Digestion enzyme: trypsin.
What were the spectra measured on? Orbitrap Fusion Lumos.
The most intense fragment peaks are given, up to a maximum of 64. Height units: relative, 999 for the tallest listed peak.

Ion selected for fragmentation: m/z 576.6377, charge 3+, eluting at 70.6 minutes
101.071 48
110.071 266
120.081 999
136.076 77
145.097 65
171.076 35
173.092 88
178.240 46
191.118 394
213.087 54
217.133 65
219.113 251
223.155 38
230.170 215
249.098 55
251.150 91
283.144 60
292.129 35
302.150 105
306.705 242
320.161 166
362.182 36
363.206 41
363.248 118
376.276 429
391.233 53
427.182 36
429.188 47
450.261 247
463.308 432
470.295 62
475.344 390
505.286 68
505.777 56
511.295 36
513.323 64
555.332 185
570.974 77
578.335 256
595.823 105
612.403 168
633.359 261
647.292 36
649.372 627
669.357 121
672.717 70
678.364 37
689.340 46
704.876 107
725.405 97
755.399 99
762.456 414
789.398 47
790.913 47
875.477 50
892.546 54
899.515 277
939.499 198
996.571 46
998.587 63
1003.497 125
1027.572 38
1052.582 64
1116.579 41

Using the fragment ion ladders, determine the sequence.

The precursor at m/z 576.6377 with charge 3+ has a neutral mass of 1726.891 Da.

y series from the C-terminal end, starting value H2O + H+ (19.018):
y1 376.276: +357.258 = K(+229.16)
y2 463.308: +87.032 = S
y3 578.335: +115.027 = D
y4 649.372: +71.037 = A
y5 762.456: +113.084 = L/I
y6 899.515: +137.059 = H
y7 1027.572: +128.057 = Q
Whole peptide (MH+) minus the last y ion: 700.33 = residues not identified by this step

b ladder, read from the N-terminal end, beginning with a proton (1.007):
b2 219.113: +218.106 = perhaps A + F (order unknown)
b3 320.161: +101.048 = T

The complement of y 1027.572 lies 381.17 from b 320.161: residues not identified by this step

These steps get as far as <gap 218.106>T<gap 381.17>QHLADSK(+229.16), leaving the gaps open. L = Leu or Ile.

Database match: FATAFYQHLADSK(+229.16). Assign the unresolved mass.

218.106: FA, 218.106 by calculation
381.17: AFY, 381.169 by calculation
Whole peptide: calculated 1726.888 Da, measured 1726.891.

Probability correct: 0.99
Fragment assignments: 101.071 Imm-Q, 110.071 Imm-H, 120.081 Imm-F, 136.076 Imm-Y, 145.097 internal AT-CO, 173.092 internal AT, 191.118 a2, 219.113 b2, 223.155 y2-H2O^2, 230.170 whole tag, 251.150 internal HL, 292.129 internal YQ, 302.150 b3-H2O, 320.161 b3, 376.276 y1, 429.188 internal YQH, 450.261 y6^2, 463.308 y2, 505.286 y7-H2O^2, 505.777 y7-NH3^2, 578.335 y3, 595.823 y8^2, 649.372 y4, 669.357 y9^2, 704.876 y10^2, 755.399 y11^2, 762.456 y5, 790.913 y12^2, 899.515 y6, 1027.572 y7